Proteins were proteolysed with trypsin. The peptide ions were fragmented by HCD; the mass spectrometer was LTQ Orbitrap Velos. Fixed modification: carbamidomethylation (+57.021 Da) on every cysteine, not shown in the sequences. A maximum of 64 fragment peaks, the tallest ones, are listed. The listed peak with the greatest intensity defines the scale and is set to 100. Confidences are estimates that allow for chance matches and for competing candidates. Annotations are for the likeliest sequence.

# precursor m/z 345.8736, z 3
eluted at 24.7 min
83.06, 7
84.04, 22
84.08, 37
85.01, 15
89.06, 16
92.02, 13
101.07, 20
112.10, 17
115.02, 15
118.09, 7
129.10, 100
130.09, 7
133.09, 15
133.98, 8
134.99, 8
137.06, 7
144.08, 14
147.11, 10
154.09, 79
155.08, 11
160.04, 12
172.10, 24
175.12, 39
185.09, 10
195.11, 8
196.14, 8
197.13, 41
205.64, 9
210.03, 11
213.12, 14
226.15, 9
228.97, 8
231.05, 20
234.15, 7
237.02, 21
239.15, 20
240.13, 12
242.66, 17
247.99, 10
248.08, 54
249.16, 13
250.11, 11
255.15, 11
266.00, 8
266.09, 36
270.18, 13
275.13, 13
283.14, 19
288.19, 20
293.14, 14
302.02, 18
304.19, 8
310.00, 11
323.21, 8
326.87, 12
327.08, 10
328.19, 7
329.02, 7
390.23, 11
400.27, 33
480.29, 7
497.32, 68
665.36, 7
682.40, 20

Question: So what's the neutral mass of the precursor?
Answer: The calculation (m/z − 1.00728) × 3 returns 1034.599 Da.

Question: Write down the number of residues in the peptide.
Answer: 9 residues in total.

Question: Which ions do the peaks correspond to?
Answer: 175.12 y1; 400.27 y3; 497.32 y4; 249.16 y4^2; 682.40 y6; 390.23 y7^2; 480.29 y4-NH3; 665.36 y6-NH3; 239.15 b2-H2O; 240.13 b2-NH3; 101.07 a1; 283.14 PGQ internal; 323.21 PPK internal; 84.04 immonium Q-NH3; 84.08 immonium K-NH3

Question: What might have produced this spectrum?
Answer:
  QKPGQPPKR, probability 99%